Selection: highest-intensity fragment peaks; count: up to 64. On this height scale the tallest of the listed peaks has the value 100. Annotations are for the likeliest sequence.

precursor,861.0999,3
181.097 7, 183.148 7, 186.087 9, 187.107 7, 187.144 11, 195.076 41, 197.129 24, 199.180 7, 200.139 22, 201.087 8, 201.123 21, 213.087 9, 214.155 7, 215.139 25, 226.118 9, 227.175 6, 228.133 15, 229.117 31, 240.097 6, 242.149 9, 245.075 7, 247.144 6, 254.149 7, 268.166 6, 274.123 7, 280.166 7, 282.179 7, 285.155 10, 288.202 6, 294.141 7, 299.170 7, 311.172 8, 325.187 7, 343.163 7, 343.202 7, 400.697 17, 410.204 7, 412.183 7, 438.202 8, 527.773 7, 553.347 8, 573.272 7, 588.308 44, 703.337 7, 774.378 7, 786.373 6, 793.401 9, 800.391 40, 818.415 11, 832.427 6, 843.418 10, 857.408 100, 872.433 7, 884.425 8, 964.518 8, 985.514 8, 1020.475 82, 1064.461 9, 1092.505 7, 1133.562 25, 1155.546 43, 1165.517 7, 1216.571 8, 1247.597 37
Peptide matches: not identified
Observed mass: 2580.278 Da

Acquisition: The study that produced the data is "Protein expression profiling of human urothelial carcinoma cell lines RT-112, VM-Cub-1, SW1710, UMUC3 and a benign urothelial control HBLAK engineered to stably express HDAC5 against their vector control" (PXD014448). Sample species: Homo sapiens. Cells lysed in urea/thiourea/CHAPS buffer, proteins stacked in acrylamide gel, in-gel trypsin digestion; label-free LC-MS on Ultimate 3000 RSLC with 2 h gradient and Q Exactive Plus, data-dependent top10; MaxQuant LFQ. Sample conditions: strain: UM-UC-3; material: cultured cells; genotype: empty vector control; health: urothelial carcinoma; medium: DMEM GlutaMAX with 10% fetal calf serum. Digestion was done with trypsin. The spectra were recorded with HCD fragmentation.